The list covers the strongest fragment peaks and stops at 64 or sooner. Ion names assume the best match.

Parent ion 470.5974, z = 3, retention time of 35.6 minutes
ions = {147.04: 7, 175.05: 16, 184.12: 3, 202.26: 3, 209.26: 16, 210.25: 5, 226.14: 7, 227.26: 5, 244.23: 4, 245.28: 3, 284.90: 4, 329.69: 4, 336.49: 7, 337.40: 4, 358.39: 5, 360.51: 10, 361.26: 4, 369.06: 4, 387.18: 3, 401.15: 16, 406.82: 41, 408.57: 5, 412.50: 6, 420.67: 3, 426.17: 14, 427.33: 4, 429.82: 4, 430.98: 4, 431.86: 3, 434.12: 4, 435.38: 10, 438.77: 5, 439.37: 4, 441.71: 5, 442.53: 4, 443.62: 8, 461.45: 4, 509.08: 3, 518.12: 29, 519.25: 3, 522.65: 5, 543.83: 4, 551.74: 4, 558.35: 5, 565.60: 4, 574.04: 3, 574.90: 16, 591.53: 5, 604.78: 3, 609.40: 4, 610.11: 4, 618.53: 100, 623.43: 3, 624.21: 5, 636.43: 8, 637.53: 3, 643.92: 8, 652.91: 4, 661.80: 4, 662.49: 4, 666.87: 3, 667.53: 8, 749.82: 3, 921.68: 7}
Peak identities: 636.43 (y4) | 426.17 (y6²⁺ +TI) | 921.68 (y7 +A) | 518.12 (y8²⁺ +I) | 574.90 (y9²⁺ +N) | 406.82 (y10-H2O³⁺) | 147.04 (a2) | 175.05 (y1 or b2) | 618.53 (y10²⁺ or b11²⁺) | 637.53 (y4 isotope)
Peptide candidates:
1. SSSNIATIK[Carbamidomethyl]YLR, highly likely
Modifications: carbamidomethylation on K9
Monoisotopic mass: 1408.7674 Da

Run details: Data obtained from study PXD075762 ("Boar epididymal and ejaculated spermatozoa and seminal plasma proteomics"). Taxonomy: Sus scrofa domesticus. Recorded for this sample: strain: Pietrain; material: ejaculated spermatozoa; health: mature fertile; fraction: gel band 18; extract: SDS extraction, SDS-PAGE in-gel tryptic digest. Cleaved with trypsin. MS/MS on LTQ Orbitrap Velos, fragmentation by CID. Fragment masses are of low resolution, good to about 0.5 m/z.